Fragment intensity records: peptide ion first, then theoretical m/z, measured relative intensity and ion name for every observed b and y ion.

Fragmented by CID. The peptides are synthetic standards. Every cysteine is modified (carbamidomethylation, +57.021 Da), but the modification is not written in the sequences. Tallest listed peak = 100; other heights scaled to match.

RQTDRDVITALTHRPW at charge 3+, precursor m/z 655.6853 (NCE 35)
[205.097,10] y1
[251.124,2] b4 2+
[285.167,4] b2
[298.159,6] y4 2+
[302.150,27] y2
[329.175,10] b5 2+
[348.682,6] y5 2+
[386.688,48] b6 2+
[405.224,6] y6 2+
[436.223,12] b7 2+
[458.251,8] y3
[491.267,7] y8 2+
[492.765,11] b8 2+
[501.242,47] b4
[543.289,16] b9 2+
[547.809,10] y9 2+
[578.807,37] b10 2+
[595.310,31] y4
[597.343,14] y10 2+
[635.349,38] b11 2+
[657.343,2] b5
[685.873,11] b12 2+
[696.358,32] y5
[732.907,100] y12 2+
[754.402,34] b13 2+
[772.370,11] b6
[790.421,7] y13 2+
[809.442,27] y6
[832.453,25] b14 2+
[840.944,8] y14 2+
[871.438,6] b7
[880.479,46] y7
[880.979,46] b15 2+
[904.974,28] y15 2+
[981.526,37] y8
[984.522,4] b8
[1085.570,1] b9
[1094.611,8] y9
[1156.607,1] b10
[1193.679,22] y10
[1269.691,1] b11
[1308.706,4] y11
[1370.739,1] b12
[1464.807,1] y12

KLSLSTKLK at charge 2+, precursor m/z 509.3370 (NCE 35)
[147.113,7] y1
[242.186,31] b2
[245.173,2] y4 2+
[260.197,3] y2
[265.171,1] b5 2+
[329.218,2] b3
[345.231,1] y6 2+
[379.742,25] b7 2+
[388.292,100] y3
[388.747,100] y7 2+
[436.284,10] b8 2+
[442.302,34] b4
[445.289,22] y8 2+
[489.340,6] y4
[529.334,1] b5
[576.372,88] y5
[630.382,20] b6
[689.456,3] y6
[758.477,18] b7
[776.488,29] y7
[871.561,33] b8
[889.572,23] y8

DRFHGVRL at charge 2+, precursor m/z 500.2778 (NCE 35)
[272.135,4] b2
[278.635,1] b4 2+
[288.203,1] y2
[291.180,1] y5 2+
[307.146,2] b5 2+
[356.680,2] b6 2+
[364.714,2] y6 2+
[419.204,2] b3
[434.730,29] b7 2+
[442.764,100] y7 2+
[556.263,2] b4
[581.352,4] y5
[613.284,1] b5
[712.353,3] b6
[728.420,7] y6
[868.454,1] b7

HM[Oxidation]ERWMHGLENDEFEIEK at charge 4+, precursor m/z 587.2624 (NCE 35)
[195.123,1] y3 2+
[276.155,6] y2
[285.102,1] b2
[296.460,1] b6 3+
[333.179,7] y5 2+
[342.146,2] b7 3+
[361.153,6] b8 3+
[389.239,17] y3
[397.700,3] y6 2+
[398.848,7] b9 3+
[414.144,2] b3
[441.862,28] b10 3+
[444.186,5] b6 2+
[455.214,6] y7 2+
[479.877,28] b11 3+
[487.228,6] y12 3+
[512.235,28] y8 2+
[512.716,28] b7 2+
[518.282,100] y4
[541.226,9] b8 2+
[561.233,63] b13 3+
[570.245,30] b4
[597.768,5] b9 2+
[633.298,3] y10 2+
[653.270,12] b15 3+
[662.290,20] b10 2+
[665.350,42] y5
[719.311,13] b11 2+
[730.339,3] y12 2+
[733.979,5] b17 3+
[756.325,3] b5
[776.825,13] b12 2+
[794.393,16] y6
[841.346,16] b13 2+
[887.365,2] b6
[909.420,8] y7
[914.880,2] b14 2+
[966.949,1] y15 2+
[979.401,6] b15 2+
[1023.463,6] y8
[1024.424,3] b7
[1031.470,1] y16 2+
[1035.943,1] b16 2+
[1100.465,1] b17 2+
[1152.505,1] y9

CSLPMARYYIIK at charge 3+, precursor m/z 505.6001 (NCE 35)
[147.113,1] y1
[187.144,1] y3 2+
[248.070,7] b2
[260.197,3] y2
[350.207,1] y5 2+
[361.154,9] b3
[373.281,2] y3
[408.696,2] b7 2+
[428.258,3] y6 2+
[458.207,2] b4
[463.777,5] y7 2+
[529.297,6] y8 2+
[536.344,1] y4
[571.760,5] b9 2+
[577.823,100] y9 2+
[589.247,1] b5
[628.302,6] b10 2+
[634.365,88] y10 2+
[660.284,1] b6
[677.881,34] y11 2+
[684.844,3] b11 2+
[699.408,2] y5
[816.385,1] b7
[855.509,1] y6
[926.546,1] y7
[979.449,1] b8
[1057.586,1] y8
[1142.512,1] b9
[1154.639,1] y9
[1255.596,1] b10

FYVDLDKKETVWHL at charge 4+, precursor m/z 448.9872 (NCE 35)
[132.102,2] y1
[135.084,1] y2 2+
[228.124,1] y3 2+
[269.161,3] y2
[277.658,1] y4 2+
[311.139,23] b2
[328.182,2] y5 2+
[337.183,1] b8 3+
[347.534,13] y8 3+
[380.197,3] b9 3+
[385.877,2] y9 3+
[392.703,2] y6 2+
[410.207,4] b3
[413.880,3] b10 3+
[423.571,100] y10 3+
[455.240,12] y3
[461.914,10] y11 3+
[494.937,4] y12 3+
[525.234,15] b4
[554.616,21] b13 3+
[569.793,7] b9 2+
[578.311,16] y9 2+
[620.316,3] b10 2+
[634.854,14] y10 2+
[638.318,2] b5
[655.356,4] y5
[692.367,39] y11 2+
[741.901,6] y12 2+
[753.345,2] b6
[762.890,1] b12 2+
[784.399,2] y6
[823.433,1] y13 2+
[831.420,1] b13 2+
[881.440,1] b7
[912.494,1] y7
[1009.535,1] b8
[1040.589,1] y8
[1155.616,1] y9

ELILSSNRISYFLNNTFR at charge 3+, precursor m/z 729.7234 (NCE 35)
[212.121,1] y3 2+
[243.134,12] b2
[322.187,16] y2
[326.164,2] y5 2+
[356.218,14] b3
[382.706,7] y6 2+
[423.235,16] y3
[456.240,10] y7 2+
[457.259,8] b8 2+
[469.302,7] b4
[513.801,11] b9 2+
[537.278,38] y4
[537.772,38] y8 2+
[556.334,6] b5
[557.317,13] b10 2+
[581.288,9] y9 2+
[637.830,6] y10 2+
[638.848,15] b11 2+
[643.366,12] b6
[651.321,100] y5
[712.383,70] b12 2+
[715.881,3] y11 2+
[757.409,3] b7
[764.405,60] y6
[772.902,14] y12 2+
[825.946,18] b14 2+
[911.473,34] y7
[913.510,9] b8
[933.491,19] b16 2+
[1007.026,12] b17 2+
[1026.594,5] b9
[1074.537,17] y8
[1113.626,8] b10
[1161.569,16] y9
[1276.690,8] b11
[1423.758,3] b12
[1536.842,1] b13

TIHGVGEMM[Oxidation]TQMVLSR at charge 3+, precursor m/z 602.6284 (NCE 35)
[175.119,4] y1
[188.121,1] y3 2+
[205.113,1] b4 2+
[215.139,4] b2
[237.655,1] y4 2+
[262.151,33] y2
[283.158,1] b6 2+
[303.176,4] y5 2+
[352.198,15] b3
[367.205,6] y6 2+
[375.235,85] y3
[409.219,8] b4
[413.200,8] b8 2+
[417.729,16] y7 2+
[474.303,100] y4
[486.717,39] b9 2+
[491.246,22] y8 2+
[508.288,22] b5
[537.241,37] b10 2+
[556.767,28] y9 2+
[565.309,22] b6
[601.271,1] b11 2+
[605.344,13] y5
[621.288,6] y10 2+
[649.799,15] y11 2+
[666.791,84] b12 2+
[694.352,48] b7
[699.333,12] y12 2+
[716.325,83] b13 2+
[727.844,11] y13 2+
[733.403,42] y6
[772.867,57] b14 2+
[796.373,12] y14 2+
[816.383,19] b15 2+
[825.392,30] b8
[834.450,47] y7
[852.915,2] y15 2+
[972.428,23] b9
[981.486,6] y8
[1073.475,7] b10
[1201.534,2] b11

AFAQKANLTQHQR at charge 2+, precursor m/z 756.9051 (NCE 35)
[219.113,3] b2
[290.150,6] b3
[303.178,12] y2
[366.195,1] b7 2+
[418.208,7] b4
[422.737,1] b8 2+
[440.236,20] y3
[448.738,1] y7 2+
[473.261,1] b9 2+
[484.257,1] y8 2+
[537.291,2] b10 2+
[546.303,5] b5
[548.305,14] y9 2+
[568.295,17] y4
[612.334,8] y10 2+
[617.341,17] b6
[647.852,36] y11 2+
[669.343,44] y5
[721.387,8] y12 2+
[731.383,9] b7
[782.427,18] y6
[844.468,14] b8
[896.470,56] y7
[945.515,6] b9
[967.507,100] y8
[1073.574,10] b10
[1095.602,26] y9
[1210.633,16] b11
[1223.660,6] y10
[1294.698,3] y11
[1338.691,11] b12

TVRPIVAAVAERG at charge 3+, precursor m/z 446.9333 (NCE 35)
[179.116,1] b3 2+
[181.095,1] y3 2+
[201.123,1] b2
[216.614,1] y4 2+
[232.140,2] y2
[266.148,11] y5 2+
[284.184,1] b5 2+
[301.666,6] y6 2+
[333.719,6] b6 2+
[337.185,10] y7 2+
[357.224,2] b3
[361.183,36] y3
[369.237,35] b7 2+
[386.719,1] y8 2+
[404.756,69] b8 2+
[432.220,100] y4
[454.277,54] b4
[454.290,54] b9 2+
[489.808,52] b10 2+
[491.788,1] y10 2+
[531.289,41] y5
[554.330,5] b11 2+
[567.361,5] b5
[569.838,3] y11 2+
[602.326,13] y6
[619.372,1] y12 2+
[632.380,5] b12 2+
[666.430,14] b6
[673.363,4] y7
[737.467,14] b7
[808.504,25] b8
[907.572,1] b9

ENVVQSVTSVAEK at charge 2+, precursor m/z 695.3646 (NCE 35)
[244.093,11] b2
[276.155,5] y2
[317.674,1] y6 2+
[343.161,25] b3
[347.193,24] y3
[367.208,1] y7 2+
[410.724,1] y8 2+
[442.230,17] b4
[446.261,9] y4
[474.753,2] y9 2+
[524.288,9] y10 2+
[533.293,27] y5
[570.288,13] b5
[573.822,5] y11 2+
[630.843,2] y12 2+
[634.341,71] y6
[657.320,5] b6
[733.409,23] y7
[756.389,8] b7
[820.441,100] y8
[857.436,6] b8
[944.468,2] b9
[948.500,100] y9
[1043.537,4] b10
[1047.568,53] y10
[1114.574,2] b11
[1146.636,10] y11
[1243.616,4] b12
[1260.679,1] y12